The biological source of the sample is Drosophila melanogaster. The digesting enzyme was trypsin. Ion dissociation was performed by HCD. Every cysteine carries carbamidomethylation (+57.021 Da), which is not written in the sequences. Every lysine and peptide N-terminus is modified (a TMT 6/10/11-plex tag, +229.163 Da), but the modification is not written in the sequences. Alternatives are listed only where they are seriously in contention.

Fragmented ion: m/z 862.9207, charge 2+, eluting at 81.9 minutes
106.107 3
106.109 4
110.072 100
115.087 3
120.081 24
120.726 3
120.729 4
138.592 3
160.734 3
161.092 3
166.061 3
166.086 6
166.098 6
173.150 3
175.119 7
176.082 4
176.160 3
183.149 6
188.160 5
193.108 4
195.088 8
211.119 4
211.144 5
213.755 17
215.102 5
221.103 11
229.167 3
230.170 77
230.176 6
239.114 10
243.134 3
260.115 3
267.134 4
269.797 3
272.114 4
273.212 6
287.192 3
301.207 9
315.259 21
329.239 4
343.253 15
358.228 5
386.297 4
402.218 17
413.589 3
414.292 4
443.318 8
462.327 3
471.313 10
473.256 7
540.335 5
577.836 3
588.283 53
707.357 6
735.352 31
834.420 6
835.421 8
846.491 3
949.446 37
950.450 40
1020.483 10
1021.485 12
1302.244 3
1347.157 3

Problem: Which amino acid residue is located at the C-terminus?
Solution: Phenylalanine (F).

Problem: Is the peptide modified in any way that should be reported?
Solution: Negative.

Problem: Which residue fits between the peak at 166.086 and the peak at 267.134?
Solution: The gap equals 101.048 and corresponds to threonine (T), which has a residue mass of 101.048.

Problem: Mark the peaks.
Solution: 166.086 = y1+ +F, 267.134 = y2+ +T, 287.192 = b1+ +G, 402.218 = b2+ +D, 473.256 = b3+ +A, 588.283 = b4+ +D, 735.352 = b5+ +F, 834.420 = b6+ +V, 949.446 = b7+ +D, 1020.483 = b8+ +A, 707.357 = a5+, 211.119 = int HT-CO, 215.102 = int VD, 221.103 = int HT-H2O, 239.114 = int HT, 110.072 = imm H, 120.081 = imm F, 230.170 = intact tag, 950.450 = b7+ M+1, 1021.485 = b8+ M+1

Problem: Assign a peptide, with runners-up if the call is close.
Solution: GDADFVDAIHTSTF
Confidence: near certain
Other candidates: none close

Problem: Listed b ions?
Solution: b1, b2, b3, b4, b5, b6, b7 and b8.